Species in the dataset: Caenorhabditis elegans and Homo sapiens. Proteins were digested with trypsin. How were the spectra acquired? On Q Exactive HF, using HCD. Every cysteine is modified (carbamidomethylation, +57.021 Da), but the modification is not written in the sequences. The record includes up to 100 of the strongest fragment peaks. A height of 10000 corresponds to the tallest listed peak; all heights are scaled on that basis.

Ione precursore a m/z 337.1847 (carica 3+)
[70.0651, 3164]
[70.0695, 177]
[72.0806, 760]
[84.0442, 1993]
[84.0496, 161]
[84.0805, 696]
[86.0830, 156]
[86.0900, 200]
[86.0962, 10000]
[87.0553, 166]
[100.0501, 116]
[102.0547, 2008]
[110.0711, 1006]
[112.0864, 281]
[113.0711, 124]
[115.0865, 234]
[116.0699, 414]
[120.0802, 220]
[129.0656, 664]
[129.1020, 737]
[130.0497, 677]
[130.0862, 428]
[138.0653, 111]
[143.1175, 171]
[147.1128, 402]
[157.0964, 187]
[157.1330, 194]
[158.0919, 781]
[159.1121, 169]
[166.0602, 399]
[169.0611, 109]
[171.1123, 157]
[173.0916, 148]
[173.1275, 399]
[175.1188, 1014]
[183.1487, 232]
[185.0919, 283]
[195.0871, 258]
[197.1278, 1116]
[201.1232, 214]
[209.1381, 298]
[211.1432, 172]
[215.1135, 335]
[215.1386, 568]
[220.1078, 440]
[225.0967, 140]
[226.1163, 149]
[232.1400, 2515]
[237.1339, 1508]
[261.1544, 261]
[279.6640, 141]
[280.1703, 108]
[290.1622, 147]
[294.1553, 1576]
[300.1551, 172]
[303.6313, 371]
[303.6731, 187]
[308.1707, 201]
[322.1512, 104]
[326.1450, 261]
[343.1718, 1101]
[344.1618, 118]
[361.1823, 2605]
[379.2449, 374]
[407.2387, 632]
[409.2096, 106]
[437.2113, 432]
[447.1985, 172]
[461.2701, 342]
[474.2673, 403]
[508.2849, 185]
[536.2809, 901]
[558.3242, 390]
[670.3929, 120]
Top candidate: VHGLEIEGR
How sure: very strong, 99%
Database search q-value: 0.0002; Observed mass: 1008.532 Da; Order not fixed by the main ion series: V1-H2
Assignments: immonium V = 72.0806, immonium E-H2O = 84.0442, immonium L/I = 86.0962, immonium E = 102.0547, immonium H = 110.0711, immonium R-NH3 = 112.0864, internal GL-CO = 143.1175, y(1)-NH3 = 158.0919, internal GL = 171.1123, y(1) = 175.1188, internal HG = 195.0871, a(2) = 209.1381, y(2)-NH3 = 215.1135, y(2) = 232.1400, b(2) = 237.1339, b(3) = 294.1553, internal GLE = 300.1551, internal HGL = 308.1707, y(3)-H2O = 343.1718, y(3) = 361.1823, a(4) = 379.2449, b(4) = 407.2387, b(8)-H2O²⁺ = 409.2096, internal HGLE = 437.2113, y(4) = 474.2673, a(5) = 508.2849, b(5) = 536.2809